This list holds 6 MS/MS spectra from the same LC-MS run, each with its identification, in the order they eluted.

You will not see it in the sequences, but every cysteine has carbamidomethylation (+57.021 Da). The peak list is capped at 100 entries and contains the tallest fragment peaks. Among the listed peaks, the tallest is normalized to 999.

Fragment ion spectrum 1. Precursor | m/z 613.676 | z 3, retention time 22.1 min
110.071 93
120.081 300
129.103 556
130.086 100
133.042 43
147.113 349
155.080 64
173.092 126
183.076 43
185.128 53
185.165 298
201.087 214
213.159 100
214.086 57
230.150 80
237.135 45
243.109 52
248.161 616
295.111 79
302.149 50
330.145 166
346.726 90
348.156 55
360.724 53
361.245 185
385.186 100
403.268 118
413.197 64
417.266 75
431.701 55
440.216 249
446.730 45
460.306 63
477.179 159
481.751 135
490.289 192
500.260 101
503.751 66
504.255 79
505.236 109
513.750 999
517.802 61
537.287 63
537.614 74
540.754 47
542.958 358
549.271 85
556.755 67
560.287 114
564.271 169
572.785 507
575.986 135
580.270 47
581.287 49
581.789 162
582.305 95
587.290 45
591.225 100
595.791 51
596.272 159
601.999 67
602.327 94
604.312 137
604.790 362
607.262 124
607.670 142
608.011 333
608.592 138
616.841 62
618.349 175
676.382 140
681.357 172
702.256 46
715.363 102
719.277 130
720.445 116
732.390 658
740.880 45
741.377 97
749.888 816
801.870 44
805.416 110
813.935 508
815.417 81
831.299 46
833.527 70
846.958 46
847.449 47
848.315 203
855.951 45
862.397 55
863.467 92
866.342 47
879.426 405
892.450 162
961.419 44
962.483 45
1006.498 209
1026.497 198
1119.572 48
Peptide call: LVKHEIINSEERPFK
P(correct): 99%
Calculated mass: 1838.0050 Da
Assigned peaks: y12^2 (749.888), y1-H2O (129.103), y13^2 (813.935), y13^3 (542.958), y1 (147.113), F immonium (120.081), a2 (185.165), y8 (1006.498), y11^2 (681.357), y7 (892.450), prec-H2O^3 (607.670), y5 (676.382), b6 (720.445), y9^2 (560.287), y6 (805.416), y12^3 (500.260), b2 (213.159), y1-NH3 (130.086), y12-NH3^2 (741.377), H immonium (110.071), y14^2 (863.467), y8^2 isotope (504.255), b7^2 (417.266), b7 (833.527), y8^2 (503.751), b4-H2O (460.306), y10^2 (616.841), b9^2 (517.802), b6^2 (360.724), y9 (1119.572), b14^2 (846.958), y7^2 (446.730), y12-H2O^2 (740.880)

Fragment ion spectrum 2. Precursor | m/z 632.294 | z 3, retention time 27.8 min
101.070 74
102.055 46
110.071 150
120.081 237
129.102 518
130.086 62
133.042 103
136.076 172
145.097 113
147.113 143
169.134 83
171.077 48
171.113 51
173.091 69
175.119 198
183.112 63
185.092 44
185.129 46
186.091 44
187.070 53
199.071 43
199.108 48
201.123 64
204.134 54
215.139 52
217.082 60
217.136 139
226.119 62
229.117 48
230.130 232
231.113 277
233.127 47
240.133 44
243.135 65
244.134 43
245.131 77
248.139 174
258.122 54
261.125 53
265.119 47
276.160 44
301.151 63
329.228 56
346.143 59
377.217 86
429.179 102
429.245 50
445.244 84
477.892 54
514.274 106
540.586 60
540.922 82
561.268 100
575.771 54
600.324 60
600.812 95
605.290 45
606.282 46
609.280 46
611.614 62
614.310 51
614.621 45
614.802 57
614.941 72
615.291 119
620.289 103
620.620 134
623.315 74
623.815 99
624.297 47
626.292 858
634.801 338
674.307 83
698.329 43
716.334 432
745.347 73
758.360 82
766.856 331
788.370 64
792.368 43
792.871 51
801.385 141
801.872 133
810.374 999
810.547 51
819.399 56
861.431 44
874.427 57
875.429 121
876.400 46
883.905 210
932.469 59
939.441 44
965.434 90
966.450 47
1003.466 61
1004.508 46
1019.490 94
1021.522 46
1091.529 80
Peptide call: QFSTYFRYGACHTTR
P(correct): 99%
Calculated mass: 1893.8581 Da
Assigned peaks: y13^2 (810.374), prec-H2O^3 (626.292), y11^2 (716.334), y10^2 (634.801), y12^2 (766.856), F immonium (120.081), y14^2 (883.905), y1 (175.119), a2 (248.139), Y immonium (136.076), H immonium (110.071), y13-NH3^2 (801.872), y4 (514.274), C(cam) immonium (133.042), y9^2 (561.268), y8 (965.434), y3 (377.217), y5 (674.307), y13^3 isotope (540.922), a1 (101.070), y6 (745.347), y13^3 (540.586), b3-NH3 (346.143), b2-H2O (258.122), b9^2 (575.771), internal-TY (265.119)

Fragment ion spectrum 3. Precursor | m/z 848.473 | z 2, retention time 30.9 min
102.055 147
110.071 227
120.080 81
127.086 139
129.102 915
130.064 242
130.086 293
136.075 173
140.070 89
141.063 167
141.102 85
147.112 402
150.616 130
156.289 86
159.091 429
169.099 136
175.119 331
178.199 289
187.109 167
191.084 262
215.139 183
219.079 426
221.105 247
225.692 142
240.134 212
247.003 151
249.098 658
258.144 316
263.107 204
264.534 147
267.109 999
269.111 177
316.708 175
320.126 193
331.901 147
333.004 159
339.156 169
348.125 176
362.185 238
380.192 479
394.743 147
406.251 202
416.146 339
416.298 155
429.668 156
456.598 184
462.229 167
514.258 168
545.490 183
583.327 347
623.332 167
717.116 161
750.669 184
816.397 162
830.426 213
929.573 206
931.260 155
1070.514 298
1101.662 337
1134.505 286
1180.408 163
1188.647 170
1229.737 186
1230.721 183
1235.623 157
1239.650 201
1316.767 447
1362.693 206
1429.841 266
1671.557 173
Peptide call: EHLSQATGILTERIK
P(correct): 99%
Calculated mass: 1694.9315 Da
Assigned peaks: b2 (267.109), y1-H2O (129.102), b2-H2O (249.098), b3 (380.192), y12 (1316.767), y1 (147.112), y10 (1101.662), y1-NH3 (130.086), y13 (1429.841), b3-H2O (362.185), H immonium (110.071), y8 (929.573), y11 (1229.737), y3 (416.298), a1 (102.055)

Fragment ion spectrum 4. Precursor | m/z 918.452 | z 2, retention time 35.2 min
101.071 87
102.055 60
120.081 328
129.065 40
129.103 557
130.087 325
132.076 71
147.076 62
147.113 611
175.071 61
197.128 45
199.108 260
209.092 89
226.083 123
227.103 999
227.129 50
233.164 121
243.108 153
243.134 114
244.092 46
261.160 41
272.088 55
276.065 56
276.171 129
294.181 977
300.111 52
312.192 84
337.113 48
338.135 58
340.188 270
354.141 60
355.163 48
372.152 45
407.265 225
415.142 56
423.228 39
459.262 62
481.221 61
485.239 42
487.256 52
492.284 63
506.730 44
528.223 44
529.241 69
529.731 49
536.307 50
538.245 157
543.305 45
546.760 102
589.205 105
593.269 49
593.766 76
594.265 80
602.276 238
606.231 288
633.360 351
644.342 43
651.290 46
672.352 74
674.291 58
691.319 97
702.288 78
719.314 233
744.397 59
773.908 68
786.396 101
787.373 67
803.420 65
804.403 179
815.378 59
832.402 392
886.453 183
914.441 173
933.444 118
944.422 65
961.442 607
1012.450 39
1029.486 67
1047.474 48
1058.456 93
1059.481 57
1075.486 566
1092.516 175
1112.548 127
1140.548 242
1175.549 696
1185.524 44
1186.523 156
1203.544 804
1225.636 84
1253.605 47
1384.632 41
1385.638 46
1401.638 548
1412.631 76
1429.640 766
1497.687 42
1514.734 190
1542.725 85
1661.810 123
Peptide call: SSDCRILENQPEIFK
P(correct): 99%
Calculated mass: 1834.8883 Da
Assigned peaks: internal-PE (227.103), y2 (294.181), b10 (1203.544), b12 (1429.640), a10 (1175.549), y1 (147.113), b8 (961.442), b9 (1075.486), y1-H2O (129.103), a12 (1401.638), b7 (832.402), y5 (633.360), F immonium (120.081), y1-NH3 (130.087), b5 (606.231), internal-PEI (340.188), internal-PE-CO (199.108), b10^2 (602.276), b6 (719.314), y3 (407.265), a13 (1514.734), a7 (804.403), b9^2 (538.245), b10-NH3 (1186.523), internal-NQ (243.108), y2-H2O (276.171), internal-EN-H2O (226.083), internal-IF-CO (233.164), a8 (933.444), internal-LE (243.134), b5-NH3 (589.205), a6 (691.319), b9-NH3 (1058.456), internal-PE-H2O (209.092), Q immonium (101.071), b13 (1542.725), b10-NH3^2 isotope (594.265), b6-NH3 (702.288), b10-NH3^2 (593.766), b9-H2O^2 (529.241), y12^2 (773.908), b8-NH3 (944.422), a2 (147.076), b8^2 (481.221), b2 (175.071), internal-ENQ-H2O (354.141), E immonium (102.055), b7-NH3 (815.378), y6-NH3 (744.397), internal-DC (276.065), b3-H2O (272.088), internal-PEIF (487.256), y4 (536.307), b10-H2O^2 (593.269), b9-NH3^2 (529.731), internal-QPE (355.163), internal-EN (244.092), internal-CRIL (543.305), internal-ENQ (372.152), b10-H2O (1185.524), internal-LENQ (485.239), internal-IF (261.160)

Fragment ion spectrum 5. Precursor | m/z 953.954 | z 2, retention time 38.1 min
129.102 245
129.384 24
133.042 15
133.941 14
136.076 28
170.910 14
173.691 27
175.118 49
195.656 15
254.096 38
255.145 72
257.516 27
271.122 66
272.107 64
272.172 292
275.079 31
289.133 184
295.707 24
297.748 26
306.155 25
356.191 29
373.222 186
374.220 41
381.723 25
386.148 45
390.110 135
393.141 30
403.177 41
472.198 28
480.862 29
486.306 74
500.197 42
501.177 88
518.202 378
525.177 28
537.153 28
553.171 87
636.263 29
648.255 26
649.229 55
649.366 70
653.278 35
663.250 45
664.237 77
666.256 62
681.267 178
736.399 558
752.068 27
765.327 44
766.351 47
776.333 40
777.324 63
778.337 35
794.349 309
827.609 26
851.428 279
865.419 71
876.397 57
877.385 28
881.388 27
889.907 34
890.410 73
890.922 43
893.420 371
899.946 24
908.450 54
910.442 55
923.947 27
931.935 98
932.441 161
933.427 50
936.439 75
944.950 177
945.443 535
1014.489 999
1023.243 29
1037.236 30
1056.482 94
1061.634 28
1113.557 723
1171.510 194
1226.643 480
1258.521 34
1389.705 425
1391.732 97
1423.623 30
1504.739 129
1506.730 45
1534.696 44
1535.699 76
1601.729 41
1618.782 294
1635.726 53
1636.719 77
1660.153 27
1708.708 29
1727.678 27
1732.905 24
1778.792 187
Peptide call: KCNDYLVYDSYLTPR
P(correct): 99%
Calculated mass: 1905.8931 Da
Assigned peaks: y8 (1014.489), y9 (1113.557), y6 (736.399), prec-NH3^2 (945.443), y10 (1226.643), y11 (1389.705), b4 (518.202), b7 (893.420), b6 (794.349), y13 (1618.782), y2 (272.172), y7 (851.428), b9 (1171.510), y14 (1778.792), y3 (373.222), b2 (289.133), b5 (681.267), prec-H2O^2 (944.950), internal-CND (390.110), y12 (1504.739), b8 (1056.482), b4-NH3 (501.177), internal-CNDY (553.171), b5-NH3 (664.237), b13 isotope (1636.719), b12 isotope (1535.699), y4 (486.306), y2-NH3 (255.145), a7 (865.419), y5 (649.366), b2-H2O (271.122), b2-NH3 (272.107), b6-NH3 (777.324), b7-NH3 (876.397), b13 (1635.726), y1 (175.118), a6 (766.351), b3-NH3 (386.148), b5-H2O (663.250), b12 (1534.696), b4-H2O (500.197), b3 (403.177), b6-H2O (776.333), y14^2 (889.907), internal-CN (275.079), internal-NDY (393.141), y3-NH3 (356.191), Y immonium (136.076), y14-NH3^2 (881.388), C(cam) immonium (133.042)

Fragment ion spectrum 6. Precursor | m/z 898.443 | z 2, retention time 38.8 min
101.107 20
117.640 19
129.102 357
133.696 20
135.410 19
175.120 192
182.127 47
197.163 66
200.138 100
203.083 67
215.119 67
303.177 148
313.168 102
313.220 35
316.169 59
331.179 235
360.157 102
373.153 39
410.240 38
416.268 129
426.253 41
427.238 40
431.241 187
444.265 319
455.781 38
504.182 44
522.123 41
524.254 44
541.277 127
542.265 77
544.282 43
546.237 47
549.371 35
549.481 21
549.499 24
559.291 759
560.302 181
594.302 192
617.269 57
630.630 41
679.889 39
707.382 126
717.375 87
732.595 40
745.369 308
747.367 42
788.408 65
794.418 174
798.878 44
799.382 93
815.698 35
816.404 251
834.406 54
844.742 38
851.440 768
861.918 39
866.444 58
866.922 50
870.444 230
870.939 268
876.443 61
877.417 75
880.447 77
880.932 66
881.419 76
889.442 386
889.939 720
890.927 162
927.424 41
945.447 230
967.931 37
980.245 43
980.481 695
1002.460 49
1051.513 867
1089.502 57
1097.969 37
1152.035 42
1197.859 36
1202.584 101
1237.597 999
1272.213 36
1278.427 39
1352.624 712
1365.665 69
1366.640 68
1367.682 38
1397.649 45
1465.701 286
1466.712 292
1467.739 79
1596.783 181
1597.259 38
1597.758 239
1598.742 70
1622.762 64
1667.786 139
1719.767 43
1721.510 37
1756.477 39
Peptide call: KAMLDWAEGSLYQQR
P(correct): 99%
Calculated mass: 1794.8723 Da
Assigned peaks: y10 (1237.597), y9 (1051.513), y7 (851.440), b5 (559.291), prec-NH3^2 (889.939), y11 (1352.624), y8 (980.481), prec-H2O^2 (889.442), b4 (444.265), b6 (745.369), y12 isotope (1466.712), y12 (1465.701), b7 (816.404), b3 (331.179), b8 (945.447), y4 (594.302), y1 (175.120), y3 (431.241), y6 (794.418), y2 (303.177), y14 (1667.786), a4 (416.268), b5-H2O (541.277), y5 (707.382), b3-H2O (313.168), internal-MLD (360.157), b11 (1202.584), b2 (200.138), b7-NH3 (799.382), a6 (717.375), b5-NH3 (542.265), b12 (1365.665), internal-AM (203.083), a7 (788.408), internal-AML (316.169), b10 (1089.502), y14^2 (834.406), b9 (1002.460), b2-H2O (182.127), internal-MLDW (546.237), y13^2 (798.878), b13^2 (747.367), b4-H2O (426.253), b8-H2O (927.424), b4-NH3 (427.238), internal-DWA (373.153), a1 (101.107)

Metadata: Conditions of this sample: run type: standard. The fragments were produced by HCD. The sample consists of synthetic peptides.